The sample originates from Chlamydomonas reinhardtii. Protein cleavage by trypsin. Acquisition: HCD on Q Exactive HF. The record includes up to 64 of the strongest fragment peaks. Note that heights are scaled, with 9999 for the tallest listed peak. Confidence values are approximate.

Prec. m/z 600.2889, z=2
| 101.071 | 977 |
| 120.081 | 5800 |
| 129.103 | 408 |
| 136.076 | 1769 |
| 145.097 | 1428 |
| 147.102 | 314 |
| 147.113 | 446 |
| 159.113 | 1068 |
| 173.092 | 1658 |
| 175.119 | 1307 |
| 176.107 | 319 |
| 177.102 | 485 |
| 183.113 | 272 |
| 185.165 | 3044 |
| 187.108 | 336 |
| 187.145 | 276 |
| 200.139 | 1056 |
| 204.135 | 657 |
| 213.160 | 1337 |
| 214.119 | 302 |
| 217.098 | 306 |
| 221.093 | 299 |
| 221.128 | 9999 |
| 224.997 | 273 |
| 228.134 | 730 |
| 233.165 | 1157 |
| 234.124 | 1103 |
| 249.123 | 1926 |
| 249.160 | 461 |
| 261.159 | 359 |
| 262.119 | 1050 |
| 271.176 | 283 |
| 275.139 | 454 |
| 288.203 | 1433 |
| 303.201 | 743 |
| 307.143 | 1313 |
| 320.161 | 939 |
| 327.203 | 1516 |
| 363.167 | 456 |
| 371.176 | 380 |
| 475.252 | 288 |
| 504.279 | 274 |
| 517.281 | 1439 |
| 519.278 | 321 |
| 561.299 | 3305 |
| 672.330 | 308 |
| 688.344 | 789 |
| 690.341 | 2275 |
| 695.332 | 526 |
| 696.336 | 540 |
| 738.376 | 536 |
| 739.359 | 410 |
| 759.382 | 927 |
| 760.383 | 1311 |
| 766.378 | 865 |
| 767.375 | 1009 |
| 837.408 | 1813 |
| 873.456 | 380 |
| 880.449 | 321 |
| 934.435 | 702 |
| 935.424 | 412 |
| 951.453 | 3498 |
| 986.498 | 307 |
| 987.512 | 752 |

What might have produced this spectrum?
TFNFEGSEIR (firm, 99%)

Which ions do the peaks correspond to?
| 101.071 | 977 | ?
| 120.081 | 5800 | immonium F
| 129.103 | 408 | ?
| 136.076 | 1769 | ?
| 145.097 | 1428 | ?
| 147.102 | 314 | ?
| 147.113 | 446 | ?
| 159.113 | 1068 | ?
| 173.092 | 1658 | ?
| 175.119 | 1307 | y1
| 176.107 | 319 | ?
| 177.102 | 485 | ?
| 183.113 | 272 | ?
| 185.165 | 3044 | ?
| 187.108 | 336 | ?
| 187.145 | 276 | ?
| 200.139 | 1056 | ?
| 204.135 | 657 | ?
| 213.160 | 1337 | ?
| 214.119 | 302 | ?
| 217.098 | 306 | ?
| 221.093 | 299 | ?
| 221.128 | 9999 | a2
| 224.997 | 273 | ?
| 228.134 | 730 | ?
| 233.165 | 1157 | ?
| 234.124 | 1103 | int(FN-CO)
| 249.123 | 1926 | b2
| 249.160 | 461 | ?
| 261.159 | 359 | ?
| 262.119 | 1050 | int(FN)
| 271.176 | 283 | y2-NH3
| 275.139 | 454 | ?
| 288.203 | 1433 | y2
| 303.201 | 743 | ?
| 307.143 | 1313 | ?
| 320.161 | 939 | ?
| 327.203 | 1516 | ?
| 363.167 | 456 | b3
| 371.176 | 380 | ?
| 475.252 | 288 | ?
| 504.279 | 274 | y4
| 517.281 | 1439 | ?
| 519.278 | 321 | ?
| 561.299 | 3305 | y5
| 672.330 | 308 | y6-H2O
| 688.344 | 789 | ?
| 690.341 | 2275 | y6
| 695.332 | 526 | ?
| 696.336 | 540 | ?
| 738.376 | 536 | ?
| 739.359 | 410 | ?
| 759.382 | 927 | ?
| 760.383 | 1311 | ?
| 766.378 | 865 | ?
| 767.375 | 1009 | ?
| 837.408 | 1813 | y7
| 873.456 | 380 | ?
| 880.449 | 321 | ?
| 934.435 | 702 | y8-NH3
| 935.424 | 412 | ?
| 951.453 | 3498 | y8
| 986.498 | 307 | ?
| 987.512 | 752 | ?
Probable co-eluting peptide: TAFIAGYGDVGK, 2+, precursor 599.81. Ions: y1 147.113, b2 173.092, y2 204.135, y3 303.201, b3 320.161, y5 475.252, y7 695.332, y8 766.378